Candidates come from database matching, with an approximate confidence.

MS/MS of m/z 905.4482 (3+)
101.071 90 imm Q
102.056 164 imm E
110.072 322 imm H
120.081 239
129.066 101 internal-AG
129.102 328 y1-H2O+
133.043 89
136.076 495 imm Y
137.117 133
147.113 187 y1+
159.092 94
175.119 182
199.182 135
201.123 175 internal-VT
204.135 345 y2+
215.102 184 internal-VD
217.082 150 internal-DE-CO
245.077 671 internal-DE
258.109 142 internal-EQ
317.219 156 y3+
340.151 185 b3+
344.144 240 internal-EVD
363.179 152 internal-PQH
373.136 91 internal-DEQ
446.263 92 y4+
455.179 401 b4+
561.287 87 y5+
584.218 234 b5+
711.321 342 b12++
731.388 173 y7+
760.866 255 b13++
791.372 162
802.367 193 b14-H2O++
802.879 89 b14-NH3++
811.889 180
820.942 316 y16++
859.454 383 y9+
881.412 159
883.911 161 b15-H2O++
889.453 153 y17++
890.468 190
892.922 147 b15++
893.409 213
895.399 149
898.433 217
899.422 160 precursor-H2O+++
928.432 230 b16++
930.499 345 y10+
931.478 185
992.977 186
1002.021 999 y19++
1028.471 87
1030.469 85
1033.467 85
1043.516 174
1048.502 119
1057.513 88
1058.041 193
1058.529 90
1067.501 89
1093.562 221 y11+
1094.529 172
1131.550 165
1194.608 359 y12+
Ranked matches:
1. [Gln->pyro-Glu]-QEVDEQPQHPLHVTYAGAAVDELGK [99%]
Modifications: cyclisation to pyroglutamate on the N-terminus
Formula: C119H180N32O41
Precursor error: +9.0 ppm
Matched intensity: 71%
Protein: Phosphatidylethanolamine-binding protein 1 (PEBP1, P30086)
Location: 15-39
Protein's organism: Homo sapiens
Stretches of unproven order: Q1-V3, P7-Q8, P10-H12, G17-A18, A19-V20

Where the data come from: The origin of the sample is Homo sapiens. Experimental condition: material: FFPE prostate tissue; extract: whole cell protein extract; method: super-SILAC spike-in, SAX fractionation, Q Exactive. MS/MS fragmentation: HCD.